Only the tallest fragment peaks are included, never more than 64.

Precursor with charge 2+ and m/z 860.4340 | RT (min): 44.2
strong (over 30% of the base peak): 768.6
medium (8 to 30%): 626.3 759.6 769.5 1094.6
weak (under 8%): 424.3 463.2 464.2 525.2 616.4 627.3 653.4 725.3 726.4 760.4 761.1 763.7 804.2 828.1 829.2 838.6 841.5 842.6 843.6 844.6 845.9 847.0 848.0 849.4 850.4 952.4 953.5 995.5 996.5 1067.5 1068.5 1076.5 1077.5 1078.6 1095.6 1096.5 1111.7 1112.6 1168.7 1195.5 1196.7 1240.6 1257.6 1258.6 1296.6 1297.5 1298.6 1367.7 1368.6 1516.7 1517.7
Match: IAPAATQDNLVYGSDGK (confidence 99%)
Chemical formula: C74H118N20O27
Calculated monoisotopic mass: 1718.8475 Da
Share of listed intensity explained: 71%
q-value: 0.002
Precursor neutral mass: 1718.853 Da
Peptide ends: one end was not made by the enzyme
Residues the ladder does not order: P3-A4, A5-T6, N9-L10, G13-D15, G16-K17
Ion assignments: y(5) 463.2, y(5) iso1 464.2, y(6) 626.3, y(6) iso1 627.3, b(7) 653.4, y(7) 725.3, y(7) iso1 726.4, y(15)-H2O²⁺ 759.6, y(15)²⁺ 768.6, y(16)²⁺ 804.2, y(9) 952.4, y(9) iso1 953.5, b(10) 995.5, b(10) iso1 996.5, y(10) 1067.5, y(10) iso1 1068.5, b(11)-H2O 1076.5, b(11) 1094.6, b(11) iso1 1095.6, y(11) 1195.5, y(11) iso1 1196.7, b(12) 1257.6, b(12) iso1 1258.6, y(13) 1367.7, y(13) iso1 1368.6, b(15) 1516.7

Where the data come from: The study's record names Streptococcus agalactiae FSL S3-026 and Streptococcus dysgalactiae subsp. equisimilis SK1249. The proteins were cleaved with trypsin. Low-resolution MS/MS; allow 0.5 m/z on fragment masses.